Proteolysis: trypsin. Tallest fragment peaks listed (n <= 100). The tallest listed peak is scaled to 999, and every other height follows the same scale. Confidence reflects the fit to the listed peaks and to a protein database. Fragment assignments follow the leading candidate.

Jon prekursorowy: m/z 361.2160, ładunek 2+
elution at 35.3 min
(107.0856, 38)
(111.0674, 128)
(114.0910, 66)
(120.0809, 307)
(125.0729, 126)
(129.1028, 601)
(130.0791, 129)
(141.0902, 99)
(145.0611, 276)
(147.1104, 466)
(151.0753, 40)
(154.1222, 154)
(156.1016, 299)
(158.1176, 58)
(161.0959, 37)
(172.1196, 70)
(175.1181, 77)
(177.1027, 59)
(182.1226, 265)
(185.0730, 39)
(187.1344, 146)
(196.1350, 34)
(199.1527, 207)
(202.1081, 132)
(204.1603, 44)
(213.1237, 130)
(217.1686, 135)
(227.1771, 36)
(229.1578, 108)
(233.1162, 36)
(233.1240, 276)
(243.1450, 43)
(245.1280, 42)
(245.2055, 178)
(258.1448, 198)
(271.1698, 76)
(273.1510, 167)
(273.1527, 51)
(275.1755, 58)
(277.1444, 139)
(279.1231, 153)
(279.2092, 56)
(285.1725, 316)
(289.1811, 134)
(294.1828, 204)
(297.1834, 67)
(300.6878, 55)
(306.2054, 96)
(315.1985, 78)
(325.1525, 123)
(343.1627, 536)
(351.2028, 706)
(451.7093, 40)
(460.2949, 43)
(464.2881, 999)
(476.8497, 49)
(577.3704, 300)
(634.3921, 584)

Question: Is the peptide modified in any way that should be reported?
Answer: None.

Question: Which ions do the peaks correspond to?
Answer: y1 at 147.1104, y2 at 294.1828, y3 at 351.2028, y4 at 464.2881, y5 at 577.3704, y6 at 634.3921, b2 at 145.0611, b3 at 258.1448, y1-18 at 129.1028, Imm-F at 120.0809

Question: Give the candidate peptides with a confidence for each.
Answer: SGLLGFK
Certainty: 99%